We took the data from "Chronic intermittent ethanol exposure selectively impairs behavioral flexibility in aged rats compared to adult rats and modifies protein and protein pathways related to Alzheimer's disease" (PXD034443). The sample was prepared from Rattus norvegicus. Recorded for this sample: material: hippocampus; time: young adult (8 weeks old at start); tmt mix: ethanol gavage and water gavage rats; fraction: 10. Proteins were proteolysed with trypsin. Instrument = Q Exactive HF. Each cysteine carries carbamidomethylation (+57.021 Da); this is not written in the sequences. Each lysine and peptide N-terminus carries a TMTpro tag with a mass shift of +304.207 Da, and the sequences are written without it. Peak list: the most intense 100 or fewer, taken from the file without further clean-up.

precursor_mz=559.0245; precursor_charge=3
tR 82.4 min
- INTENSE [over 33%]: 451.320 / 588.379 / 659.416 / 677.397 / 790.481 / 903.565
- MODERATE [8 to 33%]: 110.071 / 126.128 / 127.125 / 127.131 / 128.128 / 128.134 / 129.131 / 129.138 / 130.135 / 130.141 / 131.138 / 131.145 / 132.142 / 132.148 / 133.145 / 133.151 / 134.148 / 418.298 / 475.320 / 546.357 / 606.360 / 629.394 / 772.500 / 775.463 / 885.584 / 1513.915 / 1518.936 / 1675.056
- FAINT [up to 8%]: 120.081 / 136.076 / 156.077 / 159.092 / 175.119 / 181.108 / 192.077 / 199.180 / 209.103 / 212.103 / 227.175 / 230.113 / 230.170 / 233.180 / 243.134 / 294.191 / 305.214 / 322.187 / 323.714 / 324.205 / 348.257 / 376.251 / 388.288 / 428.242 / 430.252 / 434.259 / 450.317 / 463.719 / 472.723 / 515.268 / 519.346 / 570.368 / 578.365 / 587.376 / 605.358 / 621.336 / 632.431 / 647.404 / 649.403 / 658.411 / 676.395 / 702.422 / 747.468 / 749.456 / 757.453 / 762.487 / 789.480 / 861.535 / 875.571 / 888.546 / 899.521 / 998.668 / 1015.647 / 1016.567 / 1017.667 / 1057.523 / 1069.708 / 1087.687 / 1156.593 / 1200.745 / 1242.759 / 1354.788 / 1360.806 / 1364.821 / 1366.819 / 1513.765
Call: AVMAILLAHK - almost certain
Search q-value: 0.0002
Residues whose order the peaks leave open: none
Matched peaks: 451.320 is y1, 588.379 is y2, 659.416 is y3, 772.500 is y4, 885.584 is y5, 998.668 is y6, 1069.708 is y7, 1200.745 is y8, 376.251 is b1, 475.320 is b2, 606.360 is b3, 677.397 is b4, 790.481 is b5, 903.565 is b6, 1087.687 is b8, 570.368 is y2-18, 348.257 is a1, 578.365 is a3, 649.403 is a4, 762.487 is a5, 875.571 is a6, 1675.056 is prec, 181.108 is int AH-28, 199.180 is int IL-28, 209.103 is int AH, 227.175 is int IL, 322.187 is int LAH, 110.071 is imm. H, 305.214 is tag ion, 126.128 is reporter ion, 127.125 is reporter ion, 127.131 is reporter ion, 128.128 is reporter ion, 128.134 is reporter ion, 129.131 is reporter ion, 129.138 is reporter ion, 130.135 is reporter ion, 130.141 is reporter ion, 131.138 is reporter ion, 131.145 is reporter ion, 132.142 is reporter ion, 132.148 is reporter ion, 133.145 is reporter ion, 133.151 is reporter ion, 134.148 is reporter ion